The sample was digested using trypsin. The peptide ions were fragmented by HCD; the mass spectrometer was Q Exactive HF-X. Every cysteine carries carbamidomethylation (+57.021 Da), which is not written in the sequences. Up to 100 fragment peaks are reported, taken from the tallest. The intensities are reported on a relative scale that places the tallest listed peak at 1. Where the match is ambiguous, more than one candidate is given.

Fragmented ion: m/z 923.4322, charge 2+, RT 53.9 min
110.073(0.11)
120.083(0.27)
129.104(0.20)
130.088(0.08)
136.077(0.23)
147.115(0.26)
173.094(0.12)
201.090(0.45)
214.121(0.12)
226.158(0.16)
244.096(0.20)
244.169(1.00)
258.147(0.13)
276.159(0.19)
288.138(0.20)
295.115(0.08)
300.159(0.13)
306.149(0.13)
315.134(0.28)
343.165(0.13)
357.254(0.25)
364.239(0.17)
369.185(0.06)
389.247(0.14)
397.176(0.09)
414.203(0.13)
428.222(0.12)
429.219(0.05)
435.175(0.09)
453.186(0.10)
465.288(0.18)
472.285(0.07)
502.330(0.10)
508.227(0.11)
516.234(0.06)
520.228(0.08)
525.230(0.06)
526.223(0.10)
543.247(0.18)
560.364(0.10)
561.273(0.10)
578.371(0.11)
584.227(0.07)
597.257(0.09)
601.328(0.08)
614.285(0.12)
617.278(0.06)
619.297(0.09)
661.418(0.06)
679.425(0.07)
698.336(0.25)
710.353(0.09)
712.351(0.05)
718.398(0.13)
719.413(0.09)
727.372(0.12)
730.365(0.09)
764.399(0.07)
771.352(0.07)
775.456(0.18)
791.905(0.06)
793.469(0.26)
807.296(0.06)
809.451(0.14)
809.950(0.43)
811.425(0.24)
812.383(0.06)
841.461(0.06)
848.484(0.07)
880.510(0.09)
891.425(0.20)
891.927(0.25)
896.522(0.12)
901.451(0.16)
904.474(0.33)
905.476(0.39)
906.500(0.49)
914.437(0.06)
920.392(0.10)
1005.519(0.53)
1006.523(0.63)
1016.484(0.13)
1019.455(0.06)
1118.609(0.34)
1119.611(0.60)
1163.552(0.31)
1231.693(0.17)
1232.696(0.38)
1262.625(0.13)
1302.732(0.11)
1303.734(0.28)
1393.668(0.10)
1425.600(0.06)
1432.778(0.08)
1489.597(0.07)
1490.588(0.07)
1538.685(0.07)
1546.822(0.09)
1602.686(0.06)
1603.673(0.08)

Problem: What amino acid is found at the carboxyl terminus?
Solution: K, lysine.

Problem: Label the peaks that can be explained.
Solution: 110.073: Imm-H | 120.083: Imm-F | 129.104: y1-H2O | 130.088: y1-NH3 | 136.077: Imm-Y | 147.115: y1 | 226.158: y2-H2O | 244.169: y2 | 288.138: b3-H2O | 306.149: b3 | 357.254: y3 | 435.175: b4-H2O | 453.186: b4 | 472.285: y4 | 520.228: b5-CH4SO | 525.230: int FM[Oxidation]MV | 584.227: b5 | 601.328: y5 | 619.297: b6-CH4SO | 764.399: y6 | 891.425: precursor-CH4SO 2+ | 891.927: precursor-CH4SO 2+ 13C | 901.451: y7 | 1016.484: y8 | 1163.552: y9 | 1262.625: y10 | 1393.668: y11 | 1425.600: b12-CH4SO | 1489.597: b12 | 1490.588: b12 13C | 1538.685: b13-CH4SO | 1602.686: b13

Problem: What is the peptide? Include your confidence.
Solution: GTFM[Oxidation]MVFDHYEDLPK - 90%